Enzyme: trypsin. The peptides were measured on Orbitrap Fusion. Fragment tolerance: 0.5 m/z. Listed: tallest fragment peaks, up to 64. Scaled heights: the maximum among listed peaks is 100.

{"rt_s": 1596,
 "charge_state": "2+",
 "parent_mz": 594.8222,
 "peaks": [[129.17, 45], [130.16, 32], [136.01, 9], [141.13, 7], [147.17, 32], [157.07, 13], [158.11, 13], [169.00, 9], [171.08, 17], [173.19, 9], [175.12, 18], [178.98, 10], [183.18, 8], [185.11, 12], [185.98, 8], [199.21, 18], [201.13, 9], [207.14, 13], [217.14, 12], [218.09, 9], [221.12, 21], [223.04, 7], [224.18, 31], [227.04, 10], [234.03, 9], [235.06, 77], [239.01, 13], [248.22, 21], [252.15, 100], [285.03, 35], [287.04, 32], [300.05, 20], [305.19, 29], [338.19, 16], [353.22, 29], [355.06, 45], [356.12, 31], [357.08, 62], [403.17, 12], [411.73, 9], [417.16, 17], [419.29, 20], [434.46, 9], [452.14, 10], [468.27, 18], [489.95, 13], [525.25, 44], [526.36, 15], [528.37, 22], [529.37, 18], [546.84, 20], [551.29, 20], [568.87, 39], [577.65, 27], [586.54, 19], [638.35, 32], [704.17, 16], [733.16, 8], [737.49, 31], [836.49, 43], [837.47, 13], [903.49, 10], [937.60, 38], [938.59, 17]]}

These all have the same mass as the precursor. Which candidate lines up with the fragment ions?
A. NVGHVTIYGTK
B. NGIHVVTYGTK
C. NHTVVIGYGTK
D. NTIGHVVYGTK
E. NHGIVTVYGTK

NHTVVIGYGTK, option C.

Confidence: 0.99
Labelled peaks: 147.17 = y1 +K, 248.22 = y2 +T, 305.19 = y3 +G, 468.27 = y4 +Y, 525.25 = y5 +G, 638.35 = y6 +I, 737.49 = y7 +V, 836.49 = y8 +V, 937.60 = y9 +T, 252.15 = b2 +NH, 353.22 = b3 +T, 452.14 = b4 +V, 551.29 = b5 +V, 129.17 = y1-18, 235.06 = b2-17, 224.18 = a2, 136.01 = imm Y, 526.36 = y5 isotope, 837.47 = y8 isotope, 938.59 = y9 isotope